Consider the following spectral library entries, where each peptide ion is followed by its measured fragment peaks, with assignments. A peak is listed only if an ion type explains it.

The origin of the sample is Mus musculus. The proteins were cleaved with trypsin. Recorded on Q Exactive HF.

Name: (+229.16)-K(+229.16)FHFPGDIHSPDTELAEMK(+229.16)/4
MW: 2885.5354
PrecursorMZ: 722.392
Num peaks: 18
120.081 17 imm. F
213.087 11 int PD
225.098 6 int HS
230.170 100 cleaved tag
270.108 9 int PGD
296.124 8 int PDT-18
314.134 6 int PDT
376.276 53 y1
436.281 34 b3^2+
507.316 22 y2
509.816 14 b4^2+
587.428 9 b1
636.359 16 y3
644.366 73 b7^2+
700.908 15 b8^2+
707.396 22 y4
820.482 7 y5
871.555 8 b3
Probability correct: 99%

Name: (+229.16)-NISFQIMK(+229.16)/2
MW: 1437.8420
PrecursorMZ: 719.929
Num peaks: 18
120.081 21 imm. F
230.170 100 cleaved tag
276.134 5 int FQ
316.218 8 a1
344.213 31 b1
376.275 48 y1
429.302 11 a2
457.297 13 b2
507.317 12 y2
526.318 4 b3-18
544.329 12 b3
620.400 9 y3
673.388 4 b4-18
691.398 7 b4
748.461 4 y4
819.455 15 b5
932.538 3 b6
982.560 4 y6
Probability correct: 99%